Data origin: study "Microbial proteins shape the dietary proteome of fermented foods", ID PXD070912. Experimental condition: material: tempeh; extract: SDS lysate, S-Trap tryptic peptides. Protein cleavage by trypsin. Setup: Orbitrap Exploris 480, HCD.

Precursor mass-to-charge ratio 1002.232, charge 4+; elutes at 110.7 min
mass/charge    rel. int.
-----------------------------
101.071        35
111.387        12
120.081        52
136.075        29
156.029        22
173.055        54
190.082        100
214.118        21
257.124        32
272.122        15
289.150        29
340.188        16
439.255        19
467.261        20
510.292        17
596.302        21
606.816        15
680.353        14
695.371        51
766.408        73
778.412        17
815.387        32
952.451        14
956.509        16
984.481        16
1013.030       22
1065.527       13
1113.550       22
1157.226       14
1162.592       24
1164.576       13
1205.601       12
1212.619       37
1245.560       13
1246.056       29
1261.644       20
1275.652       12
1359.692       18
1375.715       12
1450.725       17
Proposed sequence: AGQPIEVAPSYVFLAC[Carbamidomethyl]NQC[Carbamidomethyl]SSYITGQVLHPN[Deamidated]GGTVVNG
Est. probability: 0.80
Annotation:
* 101.071 = a2
* 120.081 = F immonium
* 136.075 = Y immonium
* 173.055 = y2-17
* 190.082 = y2
* 214.118 = int. VN
* 257.124 = b3
* 272.122 = y3-17
* 289.150 = y3
* 340.188 = int. PIE
* 439.255 = int. PIEV
* 467.261 = b5
* 510.292 = int. PIEVA
* 596.302 = b6
* 695.371 = b7
* 766.408 = b8
* 815.387 = y9
* 952.451 = y10
* 1065.527 = y11
* 1113.550 = b11
* 1212.619 = b12
* 1359.692 = b13
* 1450.725 = y15